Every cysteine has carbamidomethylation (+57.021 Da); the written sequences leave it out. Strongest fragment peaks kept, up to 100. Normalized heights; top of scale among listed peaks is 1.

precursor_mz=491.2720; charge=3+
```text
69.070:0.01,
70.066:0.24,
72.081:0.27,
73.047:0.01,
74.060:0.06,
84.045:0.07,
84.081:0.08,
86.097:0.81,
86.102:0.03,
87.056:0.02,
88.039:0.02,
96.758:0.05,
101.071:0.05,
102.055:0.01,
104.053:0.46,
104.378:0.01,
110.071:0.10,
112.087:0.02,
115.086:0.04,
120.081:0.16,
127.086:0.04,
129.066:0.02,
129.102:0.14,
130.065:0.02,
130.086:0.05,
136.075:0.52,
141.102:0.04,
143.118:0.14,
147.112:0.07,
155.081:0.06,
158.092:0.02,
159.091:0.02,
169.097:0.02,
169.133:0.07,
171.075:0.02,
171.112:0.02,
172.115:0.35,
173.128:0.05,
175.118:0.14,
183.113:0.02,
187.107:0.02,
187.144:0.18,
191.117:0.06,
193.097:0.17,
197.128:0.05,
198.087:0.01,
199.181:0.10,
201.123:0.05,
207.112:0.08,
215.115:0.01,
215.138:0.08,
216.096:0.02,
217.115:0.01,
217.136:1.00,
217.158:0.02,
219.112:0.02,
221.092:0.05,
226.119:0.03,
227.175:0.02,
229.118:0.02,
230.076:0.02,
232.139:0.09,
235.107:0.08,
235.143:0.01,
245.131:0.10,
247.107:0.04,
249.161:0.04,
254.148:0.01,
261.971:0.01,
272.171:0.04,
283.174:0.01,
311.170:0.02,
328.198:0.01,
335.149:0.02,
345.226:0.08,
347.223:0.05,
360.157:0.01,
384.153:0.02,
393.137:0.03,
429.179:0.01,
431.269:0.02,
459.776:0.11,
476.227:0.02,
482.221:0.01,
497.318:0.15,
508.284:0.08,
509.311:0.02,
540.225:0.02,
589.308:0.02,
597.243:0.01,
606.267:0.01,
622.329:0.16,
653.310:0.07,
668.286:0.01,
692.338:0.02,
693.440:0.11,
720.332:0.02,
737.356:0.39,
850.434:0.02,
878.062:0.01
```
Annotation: {"y1": 175.118, "y2": 272.171, "y4": 497.318, "y4^2": 249.161, "y6": 693.440, "y6^2": 347.223, "y8^2": 431.269, "y9^2": 459.776, "y10^2": 509.311, "b2": 221.092, "b3": 384.153, "y1-17": 158.092, "a2": 193.097, "internal GPA": 226.119, "internal VGP": 254.148, "P immonium": 70.066, "V immonium": 72.081, "K-17 immonium": 84.081, "R-17 immonium": 112.087, "Y immonium": 136.075}
Candidate: GYYAVGPAPVPKPR, 0.99
Precursor error: -2.8 ppm; Matched intensity: 25%; Bonds covered: 9 of 13; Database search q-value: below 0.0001; Protein match: PH domain-containing protein (TRIADDRAFT_61339, B3SAQ2); Protein positions: 563-576; Neutral mass: 1470.794 Da; Residues whose order the peaks leave open: G1-Y2, P7-A8, P9-V10, P11-K12
Likely also present: MIDNYLGR/2 at m/z 491.24, with y2 232.139, b2 245.131, y3 345.226, b3 360.157, y4 508.284, y5 622.329, y6 737.356, y7 850.434

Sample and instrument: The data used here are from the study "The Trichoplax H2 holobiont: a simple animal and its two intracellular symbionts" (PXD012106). Species: Trichoplax sp. H2. Recorded for this sample: material: whole animals. enzyme=trypsin. Fragmentation: HCD; instrument: Q Exactive.